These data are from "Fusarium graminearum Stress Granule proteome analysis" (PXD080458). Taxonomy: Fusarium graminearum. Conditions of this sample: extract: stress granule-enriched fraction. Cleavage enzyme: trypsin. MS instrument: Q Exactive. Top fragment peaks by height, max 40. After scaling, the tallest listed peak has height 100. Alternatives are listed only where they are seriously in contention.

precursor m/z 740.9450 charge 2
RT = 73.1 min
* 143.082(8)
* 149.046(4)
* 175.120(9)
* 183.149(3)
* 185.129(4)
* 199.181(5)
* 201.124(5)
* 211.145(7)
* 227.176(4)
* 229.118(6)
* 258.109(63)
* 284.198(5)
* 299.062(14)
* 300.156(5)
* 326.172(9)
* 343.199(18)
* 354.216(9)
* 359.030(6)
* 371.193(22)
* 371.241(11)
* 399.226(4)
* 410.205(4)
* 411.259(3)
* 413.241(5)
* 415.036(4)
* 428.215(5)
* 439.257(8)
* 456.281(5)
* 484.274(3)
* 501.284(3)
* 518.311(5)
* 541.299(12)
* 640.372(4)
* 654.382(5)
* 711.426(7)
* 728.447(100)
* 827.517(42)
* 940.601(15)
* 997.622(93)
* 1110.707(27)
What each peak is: [(175.12, "y(1)"), (371.24, "y(3)"), (518.31, "y(4)"), (728.45, "y(6)"), (827.52, "y(7)"), (940.60, "y(8)"), (997.62, "y(9)"), (1110.71, "y(10)"), (143.08, "b(2)"), (258.11, "b(3)"), (371.19, "b(4)"), (484.27, "b(5)"), (541.30, "b(6)"), (654.38, "b(7)"), (354.22, "y(3)-NH3"), (501.28, "y(4)-NH3"), (711.43, "y(6)-NH3"), (343.20, "a(4)"), (456.28, "a(5)"), (183.15, "PI-CO internal"), (199.18, "LL-CO internal"), (201.12, "DL-CO internal"), (211.15, "PI internal"), (227.18, "LL internal"), (229.12, "DL internal"), (284.20, "LLG internal"), (300.16, "ADL internal"), (399.23, "DLLG internal"), (413.24, "ADLL internal")]
Assignment: AADLLGLVPIFPVR
Match probability: 0.99
Could also be: none found
Elemental formula: C71H117N17O17
Monoisotopic mass: 1479.8813 Da
Bonds covered: 10 of 13
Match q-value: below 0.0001
From protein: OBG-type G domain-containing protein (FUG_LOCUS179098, A0A4E9DSS6)
Observed mass: 1479.875 Da
Order not fixed by the main ion series: P9-I10, P12-V13